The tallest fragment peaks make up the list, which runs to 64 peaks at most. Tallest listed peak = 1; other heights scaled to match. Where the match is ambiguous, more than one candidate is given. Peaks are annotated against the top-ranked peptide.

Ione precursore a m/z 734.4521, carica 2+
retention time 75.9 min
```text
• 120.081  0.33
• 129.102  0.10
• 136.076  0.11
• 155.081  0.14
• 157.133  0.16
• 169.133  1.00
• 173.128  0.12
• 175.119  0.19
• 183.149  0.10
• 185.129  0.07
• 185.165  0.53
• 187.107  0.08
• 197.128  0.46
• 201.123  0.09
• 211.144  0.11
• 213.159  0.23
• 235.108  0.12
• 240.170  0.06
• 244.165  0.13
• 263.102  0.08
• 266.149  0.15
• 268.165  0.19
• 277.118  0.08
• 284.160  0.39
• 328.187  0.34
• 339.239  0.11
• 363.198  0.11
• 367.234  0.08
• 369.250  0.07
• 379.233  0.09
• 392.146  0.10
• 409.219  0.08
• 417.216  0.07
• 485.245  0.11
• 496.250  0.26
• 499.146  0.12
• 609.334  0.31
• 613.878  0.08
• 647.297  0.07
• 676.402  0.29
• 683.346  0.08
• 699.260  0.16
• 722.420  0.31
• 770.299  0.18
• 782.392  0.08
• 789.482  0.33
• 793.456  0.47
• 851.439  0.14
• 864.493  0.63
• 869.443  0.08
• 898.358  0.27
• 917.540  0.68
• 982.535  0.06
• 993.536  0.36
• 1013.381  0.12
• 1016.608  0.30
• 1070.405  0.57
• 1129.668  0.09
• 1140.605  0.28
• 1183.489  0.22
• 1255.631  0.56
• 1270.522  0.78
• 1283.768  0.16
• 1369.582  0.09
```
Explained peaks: 175.119 y1; 363.198 y3; 676.402 y6; 789.482 y7; 917.540 y8; 1016.608 y9; 613.878 y11 2+; 1283.768 y12; 185.129 b2; 157.133 a2
Best match: AIGPLVQLSLLSTR [confident, 99%]
Modifications: none
Molecular formula: C66H118N18O19
Calculated mass: 1466.8821 Da
Error: +5.2 ppm
Intensity explained: 17%
Bond coverage: 8 of 13
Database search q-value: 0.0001
From protein: Toxin secretion ATP-binding protein (VC_A1084, Q9KKL9)
Position in protein: 419-432
Observed mass: 1466.890 Da
Order taken from the database: A1-I2, P4-L5, S9-L11, S12-T13

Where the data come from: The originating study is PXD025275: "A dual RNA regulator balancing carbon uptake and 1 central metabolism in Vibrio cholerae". Sampled organism(s): Vibrio cholerae O1 biovar El Tor str. N16961. Experimental condition: material: cell lysate immunoprecipitate; genotype: wild type with empty vector control; treatment: anti-FLAG pull-down; medium: LB; time: mid-log phase. Enzyme used for proteolysis: trypsin. For these measurements the instrument was Q Exactive Plus and fragmentation was done by HCD.